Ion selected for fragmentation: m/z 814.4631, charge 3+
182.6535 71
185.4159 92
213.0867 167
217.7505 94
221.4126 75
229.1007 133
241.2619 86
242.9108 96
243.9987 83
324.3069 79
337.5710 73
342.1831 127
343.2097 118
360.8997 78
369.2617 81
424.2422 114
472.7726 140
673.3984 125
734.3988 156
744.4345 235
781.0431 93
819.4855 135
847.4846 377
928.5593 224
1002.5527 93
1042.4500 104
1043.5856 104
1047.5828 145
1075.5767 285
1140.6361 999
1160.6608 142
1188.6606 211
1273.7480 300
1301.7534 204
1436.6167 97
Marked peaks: 213.0867: PD internal; 229.1007: PM internal; 342.1831: IPM internal; 343.2097: b3; 424.2422: b7^2; 472.7726: b8^2; 673.3984: y6; 734.3988: b6; 744.4345: y7; 819.4855: a7; 847.4846: b7; 928.5593: y9; 1043.5856: y10; 1047.5828: a9; 1075.5767: b9; 1140.6361: y11; 1160.6608: a10; 1188.6606: b10; 1273.7480: a11; 1301.7534: b11
Peptide call: RVSPFFIPMLIPDIAAGQISIR
ID confidence: near certain
Theoretical neutral mass: 2440.3665 Da | Intensity explained: 77% | Source protein: 3-oxoacyl-[acyl-carrier-protein] synthase 2 (fabF, Q8KAN8) | Protein positions: 127-148 | Taxon: Chlorobaculum tepidum | Residues whose order the peaks leave open: R1-S3, P4-F6, I14-A15, G17-R22

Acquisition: The sample was taken from Chlorobaculum tepidum TLS. Sample conditions: material: whole cell lysate; time: 40 hours post incubation. The proteins had been digested by trypsin. Fragmentation: HCD.